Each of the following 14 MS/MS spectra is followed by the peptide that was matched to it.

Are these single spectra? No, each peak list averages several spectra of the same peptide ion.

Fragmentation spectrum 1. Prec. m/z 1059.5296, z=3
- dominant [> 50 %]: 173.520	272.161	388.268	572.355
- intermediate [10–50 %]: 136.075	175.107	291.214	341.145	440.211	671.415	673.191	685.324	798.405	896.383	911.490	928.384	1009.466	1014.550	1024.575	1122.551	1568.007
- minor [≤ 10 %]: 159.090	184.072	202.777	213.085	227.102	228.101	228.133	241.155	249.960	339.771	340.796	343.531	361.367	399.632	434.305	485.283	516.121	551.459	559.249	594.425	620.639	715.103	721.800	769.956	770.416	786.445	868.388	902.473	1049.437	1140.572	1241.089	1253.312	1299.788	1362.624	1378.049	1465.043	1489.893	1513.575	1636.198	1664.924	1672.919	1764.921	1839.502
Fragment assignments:
291.214: y1
388.268: y2
572.355: y4
671.415: y5
786.445: y6
1014.550: y8
896.383: b6
1009.466: b7
1122.551: b8
685.324: b5-H3PO4
798.405: b6-H3PO4
911.490: b7-H3PO4
1024.575: b8-H3PO4
868.388: a6
341.145: int. PEN
440.211: int. PENV
Proposed peptide: [iTRAQ4plex]-NIDS[Phospho]EIILPENVETEEIIDDVPSPK[iTRAQ4plex]
Assignment confidence: probable
Elemental formula: C130[13C]6H223N30[15N]2O52P
Calculated monoisotopic mass: 3175.5669 Da
Explained intensity: 42%
Bonds covered: 9 of 24

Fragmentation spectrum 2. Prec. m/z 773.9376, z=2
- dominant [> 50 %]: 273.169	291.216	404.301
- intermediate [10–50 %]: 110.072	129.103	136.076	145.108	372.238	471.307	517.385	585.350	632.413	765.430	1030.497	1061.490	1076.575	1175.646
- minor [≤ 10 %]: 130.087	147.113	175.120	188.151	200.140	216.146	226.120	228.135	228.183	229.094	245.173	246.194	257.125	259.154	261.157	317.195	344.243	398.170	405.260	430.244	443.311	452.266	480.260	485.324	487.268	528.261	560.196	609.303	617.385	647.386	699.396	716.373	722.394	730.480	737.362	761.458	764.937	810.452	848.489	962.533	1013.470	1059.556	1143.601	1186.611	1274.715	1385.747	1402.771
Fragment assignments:
291.216: y1
404.301: y2
517.385: y3
632.413: y4
761.458: y5
848.489: y6
962.533: y7
1076.575: y8
1175.646: y9
1274.715: y10
273.169: b1
372.238: b2
471.307: b3
585.350: b4
699.396: b5
1030.497: b8
1059.556: y8-NH3
1013.470: b8-NH3
245.173: a1
344.243: a2
443.311: a3
764.937: prec-H2O²⁺
765.430: prec-NH3²⁺
229.094: int. NN
145.108: cleaved tag
Proposed peptide: [iTRAQ4plex]-QVVNNSEDILK[iTRAQ4plex]
Assignment confidence: secure
Elemental formula: C61[13C]6H115N17[15N]2O22
Calculated monoisotopic mass: 1545.8606 Da
Explained intensity: 69%
Bonds covered: 10 of 10

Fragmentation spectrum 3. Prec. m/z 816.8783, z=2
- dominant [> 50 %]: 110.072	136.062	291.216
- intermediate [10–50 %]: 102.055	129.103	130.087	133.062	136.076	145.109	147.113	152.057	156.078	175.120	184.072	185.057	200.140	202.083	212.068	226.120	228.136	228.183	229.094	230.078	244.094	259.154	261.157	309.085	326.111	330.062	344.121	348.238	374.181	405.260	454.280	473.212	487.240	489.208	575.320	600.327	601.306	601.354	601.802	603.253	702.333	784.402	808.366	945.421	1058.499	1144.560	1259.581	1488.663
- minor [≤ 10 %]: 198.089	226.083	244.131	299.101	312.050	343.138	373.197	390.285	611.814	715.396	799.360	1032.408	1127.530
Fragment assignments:
291.216: y1
454.280: y2
601.354: y3
715.396: y4
1144.560: y8
1259.581: y9
259.154: b1
374.181: b2
489.208: b3
603.253: b4
1032.408: b8
1127.530: y8-NH3
808.366: prec-NH3²⁺
343.138: int. NNN
136.076: imm Y
145.109: cleaved tag
Proposed peptide: [iTRAQ4plex]-NDDNSNNNFYK[iTRAQ4plex]
Assignment confidence: secure
Elemental formula: C63[13C]6H101N19[15N]2O25
Calculated monoisotopic mass: 1631.7419 Da
Explained intensity: 34%
Bonds covered: 8 of 10
Protein: Probable ATP-dependent helicase PF08_0048 (PF08_0048, C0H4W3)

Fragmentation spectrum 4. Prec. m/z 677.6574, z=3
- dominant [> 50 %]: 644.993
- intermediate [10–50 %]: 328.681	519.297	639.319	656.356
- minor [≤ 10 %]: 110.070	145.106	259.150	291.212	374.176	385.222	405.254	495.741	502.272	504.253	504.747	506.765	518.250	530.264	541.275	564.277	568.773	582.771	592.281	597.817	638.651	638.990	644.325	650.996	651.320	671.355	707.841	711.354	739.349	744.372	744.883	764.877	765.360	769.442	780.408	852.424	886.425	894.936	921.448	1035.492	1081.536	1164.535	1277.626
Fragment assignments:
291.212: y1
405.254: y2
519.297: y3
656.356: y4
328.681: y4²⁺
769.442: y5
385.222: y5²⁺
506.765: y7²⁺
259.150: b1
374.176: b2
592.281: b4
739.349: b5
852.424: b6
502.272: y3-NH3
1081.536: y8-H3PO4
541.275: y8-H3PO4²⁺
597.817: y9-H3PO4²⁺
671.355: y10-H3PO4²⁺
744.883: y11-H3PO4²⁺
780.408: y12-H3PO4²⁺
921.448: b7-H3PO4
1035.492: b8-H3PO4
1164.535: b9-H3PO4
1277.626: b10-H3PO4
707.841: b11-H3PO4²⁺
564.277: a4
711.354: a5
644.993: prec-H3PO4³⁺
110.070: imm H
145.106: cleaved tag
Proposed peptide: [iTRAQ4plex]-NDAFFLS[Phospho]NEIHNNK[iTRAQ4plex]
Assignment confidence: secure
Elemental formula: C81[13C]6H132N23[15N]2O29P
Calculated monoisotopic mass: 2029.9502 Da
Explained intensity: 77%
Bonds covered: 11 of 13

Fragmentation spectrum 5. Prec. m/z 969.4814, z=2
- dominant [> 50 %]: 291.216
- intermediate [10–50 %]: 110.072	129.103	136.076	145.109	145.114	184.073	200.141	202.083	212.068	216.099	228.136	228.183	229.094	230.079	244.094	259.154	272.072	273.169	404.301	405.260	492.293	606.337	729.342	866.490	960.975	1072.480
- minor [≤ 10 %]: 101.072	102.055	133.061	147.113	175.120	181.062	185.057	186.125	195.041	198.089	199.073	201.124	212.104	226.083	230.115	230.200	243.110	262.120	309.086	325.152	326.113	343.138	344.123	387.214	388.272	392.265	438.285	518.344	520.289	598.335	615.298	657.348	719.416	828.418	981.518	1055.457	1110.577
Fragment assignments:
291.216: y1
405.260: y2
492.293: y3
606.337: y4
719.416: y5
866.490: y6
981.518: y7
1110.577: y8
273.169: b1
387.214: b2
615.298: b4
729.342: b5
828.418: b6
1072.480: b8
1055.457: b8-NH3
960.975: prec-NH3²⁺
343.138: int. NNN
101.072: imm Q
102.055: imm E
145.109: cleaved tag
Proposed peptide: [iTRAQ4plex]-QNNNNVEDFLNSNK[iTRAQ4plex]
Assignment confidence: secure
Elemental formula: C75[13C]6H128N24[15N]2O29
Calculated monoisotopic mass: 1936.9483 Da
Explained intensity: 40%
Bonds covered: 12 of 13

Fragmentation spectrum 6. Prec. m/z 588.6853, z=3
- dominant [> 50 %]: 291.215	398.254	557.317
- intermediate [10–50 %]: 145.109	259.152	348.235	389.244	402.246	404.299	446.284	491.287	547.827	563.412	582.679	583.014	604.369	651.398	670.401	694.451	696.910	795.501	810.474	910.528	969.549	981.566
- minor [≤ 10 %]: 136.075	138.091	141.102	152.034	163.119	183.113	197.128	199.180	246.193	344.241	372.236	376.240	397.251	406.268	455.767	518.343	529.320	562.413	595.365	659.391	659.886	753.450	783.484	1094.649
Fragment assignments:
291.215: y1
563.412: y2
694.451: y3
795.501: y4
398.254: y4²⁺
910.528: y5
455.767: y5²⁺
981.566: y6
491.287: y6²⁺
1094.649: y7
547.827: y7²⁺
604.369: y8²⁺
696.910: y10²⁺
753.450: y11²⁺
259.152: b1
372.236: b2
557.317: b4
670.401: b5
783.484: b6
969.549: b8
389.244: y4-H2O²⁺
595.365: y8-H2O²⁺
659.391: y9-H2O²⁺
659.886: y9-NH3²⁺
344.241: a2
529.320: a4
582.679: prec-H2O³⁺
583.014: prec-NH3³⁺
145.109: cleaved tag
Proposed peptide: [iTRAQ4plex]-NIGQLIADTMK[iTRAQ4plex]K[iTRAQ4plex]
Assignment confidence: secure
Elemental formula: C69[13C]9H138N19[15N]3O21S
Calculated monoisotopic mass: 1763.0341 Da
Explained intensity: 79%
Bonds covered: 10 of 11

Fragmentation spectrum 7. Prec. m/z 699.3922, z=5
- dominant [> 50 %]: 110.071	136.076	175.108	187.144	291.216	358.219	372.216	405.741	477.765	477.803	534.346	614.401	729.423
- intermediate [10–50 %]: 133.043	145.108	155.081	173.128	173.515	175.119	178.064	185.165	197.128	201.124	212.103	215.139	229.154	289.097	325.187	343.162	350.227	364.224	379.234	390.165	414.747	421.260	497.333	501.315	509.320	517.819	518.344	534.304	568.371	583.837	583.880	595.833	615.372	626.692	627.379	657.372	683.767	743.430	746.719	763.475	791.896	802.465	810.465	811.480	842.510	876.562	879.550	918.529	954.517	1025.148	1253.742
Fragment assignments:
175.119: y1
614.401: y5
729.423: y6
842.510: y7
501.315: b3
615.372: b4
743.430: b5
372.216: b5²⁺
954.517: b7
477.765: b7²⁺
534.304: b8²⁺
583.837: b9²⁺
657.372: b10²⁺
325.187: int. PNL
343.162: int. DLN
110.071: imm H
145.108: cleaved tag
Proposed peptide: [iTRAQ4plex]-RLSNQPNLVFVGEHAK[iTRAQ4plex]APEFQIDLNIVR
Assignment confidence: probable
Elemental formula: C152[13C]6H254N44[15N]2O43
Calculated monoisotopic mass: 3491.9245 Da
Explained intensity: 30%
Bonds covered: 11 of 27

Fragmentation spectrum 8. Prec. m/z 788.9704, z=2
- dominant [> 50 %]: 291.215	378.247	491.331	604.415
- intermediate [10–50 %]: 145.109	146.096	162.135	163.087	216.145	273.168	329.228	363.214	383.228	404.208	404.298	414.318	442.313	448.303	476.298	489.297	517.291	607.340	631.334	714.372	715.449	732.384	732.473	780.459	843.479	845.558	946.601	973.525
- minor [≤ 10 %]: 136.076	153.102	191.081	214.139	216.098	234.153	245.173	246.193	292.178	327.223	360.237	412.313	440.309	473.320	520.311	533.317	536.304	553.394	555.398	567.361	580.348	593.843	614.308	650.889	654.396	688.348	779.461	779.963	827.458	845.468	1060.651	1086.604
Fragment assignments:
291.215: y1
378.247: y2
491.331: y3
604.415: y4
732.473: y5
845.558: y6
946.601: y7
1060.651: y8
273.168: b1
404.208: b2
517.291: b3
631.334: b4
732.384: b5
845.468: b6
973.525: b7
1086.604: b8
360.237: y2-H2O
473.320: y3-H2O
715.449: y5-NH3
614.308: b4-NH3
714.372: b5-H2O
827.458: b6-H2O
245.173: a1
489.297: a3
779.963: prec-H2O²⁺
780.459: prec-NH3²⁺
216.098: int. NT
145.109: cleaved tag
Proposed peptide: [iTRAQ4plex]-QMLNTLQLLSK[iTRAQ4plex]
Assignment confidence: secure
Elemental formula: C64[13C]6H125N17[15N]2O19S
Calculated monoisotopic mass: 1575.9262 Da
Explained intensity: 63%
Bonds covered: 10 of 10

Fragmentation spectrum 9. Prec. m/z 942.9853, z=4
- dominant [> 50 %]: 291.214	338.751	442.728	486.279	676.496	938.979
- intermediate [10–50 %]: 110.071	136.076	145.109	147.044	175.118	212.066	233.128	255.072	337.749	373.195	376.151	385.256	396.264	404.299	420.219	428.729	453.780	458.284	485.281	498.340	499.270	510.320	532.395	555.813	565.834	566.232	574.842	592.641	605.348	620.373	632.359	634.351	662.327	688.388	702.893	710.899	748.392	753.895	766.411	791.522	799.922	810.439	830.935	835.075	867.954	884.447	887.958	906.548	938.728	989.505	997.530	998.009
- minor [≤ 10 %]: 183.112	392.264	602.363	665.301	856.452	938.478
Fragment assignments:
291.214: y1
404.299: y2
676.496: y3
338.751: y3²⁺
791.522: y4
396.264: y4²⁺
906.548: y5
453.780: y5²⁺
510.320: y6²⁺
574.842: y7²⁺
632.359: y8²⁺
753.895: y10²⁺
810.439: y11²⁺
867.954: y12²⁺
998.009: y14²⁺
835.075: y18³⁺
373.195: b2
486.279: b3
884.447: b6
442.728: b6²⁺
997.530: b7
499.270: b7²⁺
555.813: b8²⁺
605.348: b9²⁺
766.411: b12²⁺
830.935: b13²⁺
887.958: b14²⁺
565.834: y7-H2O²⁺
989.505: y14-NH3²⁺
458.284: a3
856.452: a6
938.478: prec-H2O⁴⁺
938.728: prec-NH3⁴⁺
376.151: int. PYD
110.071: imm H
136.076: imm Y
145.109: cleaved tag
938.979: prec-NH3⁴⁺ 13C
Proposed peptide: [iTRAQ4plex]-NNIFNHIIVGHQENPYDINEDEIDDK[iTRAQ4plex]LK[iTRAQ4plex]
Assignment confidence: secure
Elemental formula: C158[13C]9H258N43[15N]3O53
Calculated monoisotopic mass: 3767.9120 Da
Explained intensity: 75%
Bonds covered: 21 of 27

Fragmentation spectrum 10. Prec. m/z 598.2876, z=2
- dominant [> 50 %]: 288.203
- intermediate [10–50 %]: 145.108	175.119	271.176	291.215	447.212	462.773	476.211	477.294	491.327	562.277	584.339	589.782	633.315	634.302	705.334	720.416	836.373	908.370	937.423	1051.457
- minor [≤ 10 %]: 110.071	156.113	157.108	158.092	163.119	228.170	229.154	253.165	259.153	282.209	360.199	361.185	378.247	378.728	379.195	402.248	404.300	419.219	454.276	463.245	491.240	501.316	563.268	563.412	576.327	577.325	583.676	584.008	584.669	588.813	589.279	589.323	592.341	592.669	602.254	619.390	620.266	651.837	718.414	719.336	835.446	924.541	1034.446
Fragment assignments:
175.119: y1
288.203: y2
634.302: y5
705.334: y6
836.373: y7
937.423: y8
259.153: b1
360.199: b2
491.240: b3
562.277: b4
633.315: b5
908.370: b7
157.108: y1-H2O
158.092: y1-NH3
271.176: y2-NH3
463.245: a3
589.279: prec-H2O²⁺
145.108: cleaved tag
Proposed peptide: [iTRAQ4plex]-NTMAAC[Carbamidomethyl]DLR
Assignment confidence: secure
Elemental formula: C44[13C]3H82N15[15N]O16S2
Calculated monoisotopic mass: 1194.5607 Da
Explained intensity: 46%
Bonds covered: 7 of 8

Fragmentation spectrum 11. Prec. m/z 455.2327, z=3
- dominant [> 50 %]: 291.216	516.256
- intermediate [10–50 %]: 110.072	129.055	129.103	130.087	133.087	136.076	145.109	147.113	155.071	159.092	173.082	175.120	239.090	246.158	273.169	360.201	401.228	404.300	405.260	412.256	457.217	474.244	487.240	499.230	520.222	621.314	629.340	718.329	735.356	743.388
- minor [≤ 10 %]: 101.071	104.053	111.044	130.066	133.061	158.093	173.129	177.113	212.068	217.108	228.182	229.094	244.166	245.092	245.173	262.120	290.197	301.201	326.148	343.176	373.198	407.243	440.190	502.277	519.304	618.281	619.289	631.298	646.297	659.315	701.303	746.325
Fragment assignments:
175.120: y1
246.158: y2
360.201: y3
474.244: y4
621.314: y5
735.356: y6
273.169: b1
401.228: b2
516.256: b3
629.340: b4
743.388: b5
158.093: y1-NH3
343.176: y3-NH3
457.217: y4-NH3
718.329: y6-NH3
499.230: b3-NH3
245.173: a1
101.071: imm Q
145.109: cleaved tag
Proposed peptide: [iTRAQ4plex]-QQDINFNNAR
Assignment confidence: secure
Elemental formula: C54[13C]3H90N19[15N]O19
Calculated monoisotopic mass: 1362.6762 Da
Explained intensity: 41%
Bonds covered: 9 of 9

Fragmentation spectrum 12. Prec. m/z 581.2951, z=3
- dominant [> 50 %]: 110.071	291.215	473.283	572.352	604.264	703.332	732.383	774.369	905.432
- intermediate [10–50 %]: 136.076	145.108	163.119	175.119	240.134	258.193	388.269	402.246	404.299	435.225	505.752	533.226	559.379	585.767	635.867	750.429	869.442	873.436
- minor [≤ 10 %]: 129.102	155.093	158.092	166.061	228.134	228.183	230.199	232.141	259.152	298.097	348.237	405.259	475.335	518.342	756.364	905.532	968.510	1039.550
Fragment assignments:
175.119: y1
232.141: y2
402.246: y4
473.283: y5
572.352: y6
732.383: y7
869.442: y8
435.225: y8²⁺
968.510: y9
1039.550: y10
259.152: b1
533.226: b3
604.264: b4
703.332: b5
774.369: b6
873.436: b7
505.752: b8²⁺
585.767: b9²⁺
158.092: y1-NH3
756.364: b6-H2O
228.134: int. VAG
298.097: int. HC[Carbamidomethyl]
110.071: imm H
145.108: cleaved tag
Proposed peptide: [iTRAQ4plex]-NNC[Carbamidomethyl]AVAVHC[Carbamidomethyl]VAGLGR
Assignment confidence: secure
Elemental formula: C68[13C]3H120N25[15N]O21S2
Calculated monoisotopic mass: 1740.8634 Da
Explained intensity: 67%
Bonds covered: 12 of 14

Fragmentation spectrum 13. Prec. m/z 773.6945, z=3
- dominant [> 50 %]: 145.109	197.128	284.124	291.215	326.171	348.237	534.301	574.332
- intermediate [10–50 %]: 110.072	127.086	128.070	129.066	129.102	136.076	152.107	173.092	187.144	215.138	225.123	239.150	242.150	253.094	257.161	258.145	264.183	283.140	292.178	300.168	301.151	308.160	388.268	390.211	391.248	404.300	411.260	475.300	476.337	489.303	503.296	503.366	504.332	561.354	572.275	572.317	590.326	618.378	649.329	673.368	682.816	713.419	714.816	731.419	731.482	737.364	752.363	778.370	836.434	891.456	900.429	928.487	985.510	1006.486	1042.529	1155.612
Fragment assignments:
291.215: y1
348.237: y2
534.301: y4
649.329: y5
778.370: y6
891.456: y7
1006.486: y8
572.275: y9²⁺
390.211: b3
503.296: b4
590.326: b5
737.364: b6
900.429: b7
714.816: b11²⁺
572.317: b5-H2O
673.368: b6-CH4SO
836.434: b7-CH4SO
475.300: a4
752.363: prec-CH4SO³⁺
258.145: int. GIS
110.072: imm H
136.076: imm Y
145.109: cleaved tag
Proposed peptide: [iTRAQ4plex]-STGISM[Oxidation]YFEHDLEDGEGK[iTRAQ4plex]
Assignment confidence: secure
Elemental formula: C94[13C]6H151N23[15N]2O36S
Calculated monoisotopic mass: 2318.0616 Da
Explained intensity: 39%
Bonds covered: 13 of 17

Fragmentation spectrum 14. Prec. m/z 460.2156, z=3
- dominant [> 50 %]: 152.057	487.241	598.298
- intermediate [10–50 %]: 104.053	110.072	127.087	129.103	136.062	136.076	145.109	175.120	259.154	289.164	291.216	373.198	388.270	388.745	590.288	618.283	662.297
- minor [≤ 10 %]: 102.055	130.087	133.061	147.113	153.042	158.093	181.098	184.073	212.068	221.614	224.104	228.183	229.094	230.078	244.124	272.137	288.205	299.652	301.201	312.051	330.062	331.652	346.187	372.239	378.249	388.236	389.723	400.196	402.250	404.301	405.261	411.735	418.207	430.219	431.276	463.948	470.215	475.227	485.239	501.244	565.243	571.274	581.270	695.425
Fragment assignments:
175.120: y1
289.164: y2
418.207: y3
565.243: y4
662.297: y5
331.652: y5²⁺
259.154: b1
373.198: b2
487.241: b3
618.283: b4
158.093: y1-NH3
272.137: y2-NH3
400.196: y3-H2O
501.244: y4-CH4SO
598.298: y5-CH4SO
299.652: y5-CH4SO²⁺
470.215: b3-NH3
590.288: a4
102.055: imm E
104.053: imm M
145.109: cleaved tag
Proposed peptide: [iTRAQ4plex]-NNNMVPM[Oxidation]ENR
Assignment confidence: secure
Elemental formula: C51[13C]3H91N18[15N]O19S2
Calculated monoisotopic mass: 1377.6251 Da
Explained intensity: 47%
Bonds covered: 9 of 9

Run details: Sampled organism(s): Plasmodium falciparum. Fragmentation was carried out by HCD.